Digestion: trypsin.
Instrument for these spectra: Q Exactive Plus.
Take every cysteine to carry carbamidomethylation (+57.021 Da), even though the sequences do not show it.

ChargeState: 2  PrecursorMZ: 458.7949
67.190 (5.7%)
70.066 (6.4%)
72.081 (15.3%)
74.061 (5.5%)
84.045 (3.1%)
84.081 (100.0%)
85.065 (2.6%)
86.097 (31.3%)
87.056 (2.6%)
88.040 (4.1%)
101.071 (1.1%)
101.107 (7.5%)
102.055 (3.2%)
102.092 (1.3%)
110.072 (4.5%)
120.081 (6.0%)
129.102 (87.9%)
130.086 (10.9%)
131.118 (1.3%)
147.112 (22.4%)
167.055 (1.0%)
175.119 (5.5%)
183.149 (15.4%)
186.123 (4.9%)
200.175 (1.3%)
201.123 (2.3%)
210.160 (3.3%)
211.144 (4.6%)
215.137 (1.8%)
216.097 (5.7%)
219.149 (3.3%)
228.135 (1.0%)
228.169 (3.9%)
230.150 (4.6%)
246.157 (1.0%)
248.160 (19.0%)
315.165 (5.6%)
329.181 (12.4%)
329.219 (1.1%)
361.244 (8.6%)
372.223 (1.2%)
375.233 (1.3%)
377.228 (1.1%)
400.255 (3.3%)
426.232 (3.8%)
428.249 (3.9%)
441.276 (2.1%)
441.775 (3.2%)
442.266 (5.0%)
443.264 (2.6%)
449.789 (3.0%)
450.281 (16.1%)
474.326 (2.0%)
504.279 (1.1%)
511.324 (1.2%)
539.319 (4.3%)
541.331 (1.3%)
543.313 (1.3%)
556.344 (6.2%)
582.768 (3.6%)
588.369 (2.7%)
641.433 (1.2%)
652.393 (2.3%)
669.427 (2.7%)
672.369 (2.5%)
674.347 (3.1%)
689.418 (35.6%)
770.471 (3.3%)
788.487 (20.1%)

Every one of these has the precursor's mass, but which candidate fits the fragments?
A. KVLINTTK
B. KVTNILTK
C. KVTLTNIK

B (KVTNILTK). How many b and y ions match? 7 for A, 13 for B and 7 for C.

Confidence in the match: very high
Peaks accounted for:
84.08	imm(K-NH3)
129.10	y1-H2O
689.42	y6
86.10	imm(L/I)
147.11	y1
788.49	y7
248.16	y2
450.28	parent-NH3++
72.08	imm(V)
329.18	internal-TNI
130.09	y1-NH3
361.24	y3
101.11	a1
556.34	b5
216.10	internal-TN
315.17	internal-VTN
74.06	imm(T)
442.27	internal-TNIL
230.15	y2-H2O
211.14	b2-NH3
539.32	b5-NH3
428.25	internal-VTNI
228.17	b2
426.23	b4-NH3
210.16	b2-H2O
770.47	b7
449.79	parent-H2O++
669.43	b6
588.37	y5
87.06	imm(N)
443.26	b4
201.12	internal-VT
652.39	b6-NH3
474.33	y4
215.14	internal-LT
200.18	a2
641.43	a6
329.22	b3
377.23	b7-NH3++
228.14	internal-NI